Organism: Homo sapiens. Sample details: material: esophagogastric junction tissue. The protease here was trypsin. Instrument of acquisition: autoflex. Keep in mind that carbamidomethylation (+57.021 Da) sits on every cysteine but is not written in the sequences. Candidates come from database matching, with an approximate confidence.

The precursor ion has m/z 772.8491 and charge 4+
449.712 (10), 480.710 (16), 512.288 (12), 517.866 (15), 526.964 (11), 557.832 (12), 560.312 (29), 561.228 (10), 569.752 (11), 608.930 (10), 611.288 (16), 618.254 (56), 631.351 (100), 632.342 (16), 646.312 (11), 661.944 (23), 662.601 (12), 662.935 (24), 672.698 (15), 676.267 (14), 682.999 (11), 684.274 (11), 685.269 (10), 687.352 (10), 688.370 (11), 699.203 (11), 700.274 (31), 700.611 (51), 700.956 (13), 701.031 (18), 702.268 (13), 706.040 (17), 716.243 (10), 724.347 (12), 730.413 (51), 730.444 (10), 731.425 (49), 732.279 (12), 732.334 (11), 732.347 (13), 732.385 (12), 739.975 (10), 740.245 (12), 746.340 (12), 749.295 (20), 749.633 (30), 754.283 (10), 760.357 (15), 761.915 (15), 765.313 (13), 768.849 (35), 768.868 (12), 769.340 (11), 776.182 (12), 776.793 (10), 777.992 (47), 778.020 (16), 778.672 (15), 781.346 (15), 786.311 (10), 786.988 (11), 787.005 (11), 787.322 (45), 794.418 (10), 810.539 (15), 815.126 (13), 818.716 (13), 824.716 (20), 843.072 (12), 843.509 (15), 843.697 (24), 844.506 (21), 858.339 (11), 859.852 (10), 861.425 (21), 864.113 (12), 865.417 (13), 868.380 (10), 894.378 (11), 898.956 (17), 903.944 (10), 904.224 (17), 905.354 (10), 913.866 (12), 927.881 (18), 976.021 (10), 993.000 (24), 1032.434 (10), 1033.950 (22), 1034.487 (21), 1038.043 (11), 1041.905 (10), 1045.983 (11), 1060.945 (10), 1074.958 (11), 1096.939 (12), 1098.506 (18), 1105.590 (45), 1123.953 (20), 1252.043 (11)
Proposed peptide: M[Oxidation]YPID[Dehydrated]FEKDDDSNFHMDFIVAASNLR
ID confidence: 30%
Alternatives: MYP[Oxidation]ID[Dehydrated]FEKDDDSNFHMDFIVAASNLR - 5%; something else - 65%
The fragments leave the site open.
Neutral mass: 3087.367 Da
Fragment matches for the first candidate: 560.312 y5; 618.254 b5; 631.351 y6; 661.944 b16^3+; 684.274 b11^2+; 687.352 y12^2+; 700.274 b17^3+; 700.611 b17^3+ iso1; 730.413 y7; 732.347 y19^3+; 749.295 b18^3+; 749.633 b18^3+ iso1; 765.313 b6; 786.988 b19^3+; 843.509 y8; 843.697 b21^3+; 858.339 b14^2+; 861.425 y15^2+; 894.378 b7; 1033.950 y18^2+; 1105.590 y10